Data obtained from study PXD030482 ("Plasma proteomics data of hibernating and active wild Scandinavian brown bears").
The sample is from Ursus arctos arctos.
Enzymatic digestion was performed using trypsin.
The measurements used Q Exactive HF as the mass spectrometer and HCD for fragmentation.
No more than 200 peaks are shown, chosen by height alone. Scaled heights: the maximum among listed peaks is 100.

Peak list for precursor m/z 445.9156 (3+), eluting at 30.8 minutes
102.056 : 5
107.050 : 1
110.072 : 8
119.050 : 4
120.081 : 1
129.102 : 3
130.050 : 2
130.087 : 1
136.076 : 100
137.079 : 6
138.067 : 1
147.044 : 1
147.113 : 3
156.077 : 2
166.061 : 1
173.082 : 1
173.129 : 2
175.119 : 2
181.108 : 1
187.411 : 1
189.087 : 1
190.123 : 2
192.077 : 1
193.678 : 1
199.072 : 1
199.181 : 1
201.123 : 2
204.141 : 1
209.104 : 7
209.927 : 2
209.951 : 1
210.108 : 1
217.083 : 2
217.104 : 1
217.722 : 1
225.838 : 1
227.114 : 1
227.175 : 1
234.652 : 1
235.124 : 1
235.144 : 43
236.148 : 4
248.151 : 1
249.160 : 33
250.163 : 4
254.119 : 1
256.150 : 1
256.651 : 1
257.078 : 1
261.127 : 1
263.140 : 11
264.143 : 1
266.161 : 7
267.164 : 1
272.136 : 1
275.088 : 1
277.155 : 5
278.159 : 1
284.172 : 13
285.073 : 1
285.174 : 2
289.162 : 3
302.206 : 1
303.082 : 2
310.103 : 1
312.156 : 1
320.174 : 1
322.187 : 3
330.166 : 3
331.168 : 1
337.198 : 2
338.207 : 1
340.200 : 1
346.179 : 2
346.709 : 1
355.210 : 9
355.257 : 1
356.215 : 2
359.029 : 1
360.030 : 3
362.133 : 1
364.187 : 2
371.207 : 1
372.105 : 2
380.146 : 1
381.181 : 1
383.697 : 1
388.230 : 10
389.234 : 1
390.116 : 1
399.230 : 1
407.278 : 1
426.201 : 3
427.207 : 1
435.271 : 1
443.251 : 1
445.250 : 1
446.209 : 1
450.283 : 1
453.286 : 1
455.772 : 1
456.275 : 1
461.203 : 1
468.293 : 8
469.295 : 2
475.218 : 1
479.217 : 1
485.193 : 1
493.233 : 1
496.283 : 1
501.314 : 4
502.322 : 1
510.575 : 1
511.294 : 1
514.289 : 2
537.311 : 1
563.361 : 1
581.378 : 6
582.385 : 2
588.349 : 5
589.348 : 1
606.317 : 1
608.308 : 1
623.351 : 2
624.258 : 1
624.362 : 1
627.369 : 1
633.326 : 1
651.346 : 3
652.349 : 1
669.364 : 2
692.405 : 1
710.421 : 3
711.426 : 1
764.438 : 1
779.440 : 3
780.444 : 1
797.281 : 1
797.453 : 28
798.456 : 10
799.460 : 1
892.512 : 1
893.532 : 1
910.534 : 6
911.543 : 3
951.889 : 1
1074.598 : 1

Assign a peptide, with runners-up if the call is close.
1) YVYISELLAHK, 0.99

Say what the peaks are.
102.056 is Imm-E | 110.072 is Imm-H | 129.102 is y1-H2O | 130.087 is y1-NH3 | 136.076 is Imm-Y | 137.079 is Imm-Y isotope | 147.113 is y1 | 173.129 is int IS-CO | 181.108 is int AH-CO | 189.087 is int SE-CO | 199.072 is int SE-H2O | 199.181 is int LL-CO | 201.123 is int IS | 209.104 is int AH | 210.108 is int AH isotope | 217.083 is int SE | 227.175 is int LL | 234.652 is y4^2+ | 235.144 is a2 | 236.148 is a2 isotope | 249.160 is int YI-CO | 250.163 is int YI-CO isotope | 263.140 is b2 | 264.143 is b2 isotope | 266.161 is y2-H2O | 267.164 is y2-H2O isotope | 277.155 is int YI | 278.159 is int YI isotope | 284.172 is y2 | 285.174 is y2 isotope | 312.156 is int ISE-H2O | 322.187 is int LAH | 330.166 is int ISE | 331.168 is int ISE isotope | 337.198 is y3-H2O | 346.179 is int YIS-H2O | 346.709 is y6-H2O^2+ | 355.210 is y3 | 356.215 is y3 isotope | 364.187 is int YIS | 399.230 is y7^2+ | 426.201 is b3 | 427.207 is b3 isotope | 435.271 is int LLAH | 443.251 is int ISEL | 450.283 is y4-H2O | 455.772 is y8^2+ | 456.275 is y8^2+ isotope | 468.293 is y4 | 469.295 is y4 isotope | 493.233 is int YISE | 581.378 is y5 | 582.385 is y5 isotope | 608.308 is b5-H2O | 692.405 is y6-H2O | 710.421 is y6 | 711.426 is y6 isotope | 779.440 is y7-H2O | 780.444 is y7-H2O isotope | 797.453 is y7 | 798.456 is y7 isotope | 799.460 is y7 2nd isotope | 910.534 is y8 | 911.543 is y8 isotope